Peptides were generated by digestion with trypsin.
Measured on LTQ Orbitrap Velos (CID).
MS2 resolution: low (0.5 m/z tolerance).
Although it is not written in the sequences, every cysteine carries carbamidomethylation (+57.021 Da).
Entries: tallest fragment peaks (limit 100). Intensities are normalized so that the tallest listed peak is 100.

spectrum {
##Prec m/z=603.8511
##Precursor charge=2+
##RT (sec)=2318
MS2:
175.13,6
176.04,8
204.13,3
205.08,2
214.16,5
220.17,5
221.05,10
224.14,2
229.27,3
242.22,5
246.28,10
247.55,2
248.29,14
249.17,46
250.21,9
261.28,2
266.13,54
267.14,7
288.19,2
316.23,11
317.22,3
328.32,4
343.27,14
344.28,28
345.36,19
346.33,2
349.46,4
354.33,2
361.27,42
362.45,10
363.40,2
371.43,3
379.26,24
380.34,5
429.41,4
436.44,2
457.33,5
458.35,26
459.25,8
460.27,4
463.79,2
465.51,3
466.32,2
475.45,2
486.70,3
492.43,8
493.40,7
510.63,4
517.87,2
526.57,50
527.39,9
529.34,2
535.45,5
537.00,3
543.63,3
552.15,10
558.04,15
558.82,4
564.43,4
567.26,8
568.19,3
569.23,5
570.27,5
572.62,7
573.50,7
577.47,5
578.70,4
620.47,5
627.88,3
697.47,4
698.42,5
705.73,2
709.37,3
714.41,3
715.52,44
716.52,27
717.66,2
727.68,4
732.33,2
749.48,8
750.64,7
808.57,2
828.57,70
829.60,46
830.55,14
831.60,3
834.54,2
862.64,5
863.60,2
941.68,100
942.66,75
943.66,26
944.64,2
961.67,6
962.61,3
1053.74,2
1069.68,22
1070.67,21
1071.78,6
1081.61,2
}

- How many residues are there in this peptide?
  10 residues long.

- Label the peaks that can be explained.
  175.13 -> y1 | 246.28 -> y2 | 248.29 -> b2-H2O | 249.17 -> b2-NH3 | 266.13 -> b2 | 328.32 -> y3-NH3 | 361.27 -> b3-H2O | 362.45 -> b3-H2O+i | 379.26 -> b3 | 380.34 -> b3+i | 458.35 -> y4 | 459.25 -> y4+i | 492.43 -> b4 | 526.57 -> y9-H2O²⁺ | 620.47 -> b5 | 697.47 -> y6-H2O | 698.42 -> y6-NH3 | 715.52 -> y6 | 749.48 -> b6 | 828.57 -> y7 | 829.60 -> y7+i | 862.64 -> b7 | 863.60 -> b7+i | 941.68 -> y8 | 942.66 -> y8+i | 961.67 -> b8 | 962.61 -> b8+i | 1069.68 -> y9

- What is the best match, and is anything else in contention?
  HQIIQELVAR (prob. 99%)

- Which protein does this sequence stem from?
  Schlafen like 1 (A0A4X1W6J4), residues 118 to 127; number of other genes with the same peptide: 9.

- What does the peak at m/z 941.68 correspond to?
  Ion: y8. m/z: 941.68. Corresponds to the last 8 residues (IIQELVAR), charge 1+.

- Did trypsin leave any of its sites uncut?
  It has none.